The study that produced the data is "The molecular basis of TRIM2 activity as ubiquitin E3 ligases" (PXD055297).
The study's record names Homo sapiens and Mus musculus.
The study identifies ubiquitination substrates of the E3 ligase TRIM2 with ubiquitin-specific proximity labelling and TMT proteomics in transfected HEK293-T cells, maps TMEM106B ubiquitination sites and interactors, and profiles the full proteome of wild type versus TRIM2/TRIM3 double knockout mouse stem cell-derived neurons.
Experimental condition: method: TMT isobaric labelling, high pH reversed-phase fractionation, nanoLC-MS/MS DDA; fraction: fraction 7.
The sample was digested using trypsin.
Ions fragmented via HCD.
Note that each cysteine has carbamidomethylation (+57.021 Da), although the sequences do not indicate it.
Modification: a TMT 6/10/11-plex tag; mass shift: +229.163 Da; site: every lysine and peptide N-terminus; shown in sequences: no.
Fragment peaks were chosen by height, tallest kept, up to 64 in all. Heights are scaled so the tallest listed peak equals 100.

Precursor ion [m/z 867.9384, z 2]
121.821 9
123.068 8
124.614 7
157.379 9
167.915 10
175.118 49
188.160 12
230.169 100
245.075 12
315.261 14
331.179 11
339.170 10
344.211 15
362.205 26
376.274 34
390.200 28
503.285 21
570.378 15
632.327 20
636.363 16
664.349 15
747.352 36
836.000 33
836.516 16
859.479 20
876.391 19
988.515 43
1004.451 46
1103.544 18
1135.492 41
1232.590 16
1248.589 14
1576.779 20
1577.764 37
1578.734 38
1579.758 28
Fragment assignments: 175.118 is y1, 859.479 is y7, 988.515 is y8, 1103.544 is y9, 1232.590 is y10, 390.200 is b1, 503.285 is b2, 632.327 is b3, 747.352 is b4, 876.391 is b5, 1004.451 is b6, 1135.492 is b7, 1248.589 is b8, 362.205 is a1, 245.075 is ED internal, 230.169 is cleaved tag
Best candidate: CLEDEQMLQAIR
Confidence: secure
Other possibilities: none
Mods: only the fixed ones | Chemical formula: C69[13C]4H124N19[15N]O24S2 | Precursor error: -1.2 ppm | Intensity explained: 59% | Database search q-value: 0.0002 | Neutral mass: 1733.862 Da | Order not fixed by the main ion series: Q9-I11